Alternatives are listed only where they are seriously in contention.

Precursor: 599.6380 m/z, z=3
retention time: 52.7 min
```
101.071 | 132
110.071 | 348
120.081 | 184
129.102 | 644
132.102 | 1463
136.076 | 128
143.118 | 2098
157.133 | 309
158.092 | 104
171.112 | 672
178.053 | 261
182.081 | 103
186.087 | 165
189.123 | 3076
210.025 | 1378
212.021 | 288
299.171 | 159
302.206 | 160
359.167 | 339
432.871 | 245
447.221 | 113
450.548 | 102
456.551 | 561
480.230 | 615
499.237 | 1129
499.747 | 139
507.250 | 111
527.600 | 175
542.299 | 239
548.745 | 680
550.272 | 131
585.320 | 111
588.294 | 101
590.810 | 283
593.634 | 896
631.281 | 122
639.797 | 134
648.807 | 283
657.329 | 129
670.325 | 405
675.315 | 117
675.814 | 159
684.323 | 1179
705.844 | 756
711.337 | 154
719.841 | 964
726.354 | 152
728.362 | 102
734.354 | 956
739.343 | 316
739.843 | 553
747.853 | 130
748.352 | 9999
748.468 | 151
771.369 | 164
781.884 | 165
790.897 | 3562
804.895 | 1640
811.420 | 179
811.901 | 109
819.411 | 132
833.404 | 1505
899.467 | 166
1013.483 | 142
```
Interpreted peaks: 132.102 y1; 189.123 y2; 302.206 y3; 359.167 b3; 631.281 b6; 548.745 b10(2+); 648.807 b12(2+); 684.323 b13(2+); 719.841 b14(2+); 748.352 b15(2+); 804.895 b16(2+); 833.404 b17(2+); 171.112 y2-H2O; 639.797 b12-H2O(2+); 675.315 b13-H2O(2+); 675.814 b13-NH3(2+); 739.343 b15-H2O(2+); 739.843 b15-NH3(2+); 593.634 precursor-H2O(3+); 158.092 internal QG-CO; 186.087 internal QG; 299.171 internal AGIG; 101.071 Imm-Q; 110.071 Imm-H
Possible sequences:
1. SRDSQGHGRDLSAAGIGL (prob. 99%)
Mass error: -0.2 ppm
Explained intensity: 60%
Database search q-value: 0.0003
Taxon: Homo sapiens

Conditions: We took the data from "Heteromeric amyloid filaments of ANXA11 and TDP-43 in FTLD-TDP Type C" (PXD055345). The sample was sourced from Homo sapiens. Sample details: material: prefrontal cortex, sarkosyl-insoluble filament extract; clinical group: FTLD-TDP type C; extract: sarkosyl-insoluble, chymotrypsin digest; fraction: 3. Proteins were subjected to digestion with chymotrypsin. Mass spectrometer: Q Exactive Plus. Fragmentation method: HCD.